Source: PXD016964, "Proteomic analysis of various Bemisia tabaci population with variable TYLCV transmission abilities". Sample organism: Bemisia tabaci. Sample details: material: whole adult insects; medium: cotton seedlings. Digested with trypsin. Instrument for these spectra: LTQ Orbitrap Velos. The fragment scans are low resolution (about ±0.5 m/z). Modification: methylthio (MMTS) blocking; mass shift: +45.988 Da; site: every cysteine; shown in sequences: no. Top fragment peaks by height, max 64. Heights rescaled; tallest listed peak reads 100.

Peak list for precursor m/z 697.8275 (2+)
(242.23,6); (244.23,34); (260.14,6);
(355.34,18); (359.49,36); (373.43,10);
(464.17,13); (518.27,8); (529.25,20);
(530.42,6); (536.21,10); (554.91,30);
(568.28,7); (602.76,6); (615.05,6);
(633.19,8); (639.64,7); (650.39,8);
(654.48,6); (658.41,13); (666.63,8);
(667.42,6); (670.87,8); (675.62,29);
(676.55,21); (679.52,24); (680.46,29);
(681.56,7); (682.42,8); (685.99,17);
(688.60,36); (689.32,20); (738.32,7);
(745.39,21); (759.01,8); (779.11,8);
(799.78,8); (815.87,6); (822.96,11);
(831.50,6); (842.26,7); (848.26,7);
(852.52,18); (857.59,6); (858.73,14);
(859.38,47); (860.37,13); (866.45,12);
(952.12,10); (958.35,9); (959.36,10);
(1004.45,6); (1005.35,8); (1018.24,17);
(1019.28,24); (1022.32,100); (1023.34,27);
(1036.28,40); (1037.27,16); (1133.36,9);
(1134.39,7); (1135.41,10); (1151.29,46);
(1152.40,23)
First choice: DGSIYNSEGIDPK
Reliability: 0.99
PTMs: none | Protein: glutamate dehydrogenase [NAD(P)(+)] (BEMITA_LOCUS4156, A0A9P0A644) | Location: 328-340 | Stretches of unproven order: D1-S3, G9-I10, P12-K13
What each peak is: 242.23 = b_3-H2O, 244.23 = y_2, 260.14 = b_3, 359.49 = y_3, 373.43 = y_7++ or b_4, 518.27 = b_5-H2O, 529.25 = y_5, 530.42 = y_5 M+1, 536.21 = b_5, 568.28 = y_10++, 633.19 = b_6-NH3, 650.39 = b_6, 658.41 = y_6, 688.60 = prec-H2O++, 745.39 = y_7, 842.26 = y_8-NH3, 848.26 = b_8-H2O, 859.38 = y_8, 860.37 = y_8 M+1, 866.45 = b_8, 1004.45 = y_9-H2O, 1005.35 = y_9-NH3, 1019.28 = b_10-NH3, 1022.32 = y_9, 1023.34 = y_9 M+1, 1036.28 = b_10, 1037.27 = b_10 M+1, 1133.36 = b_11-H2O, 1135.41 = y_10, 1151.29 = b_11, 1152.40 = b_11 M+1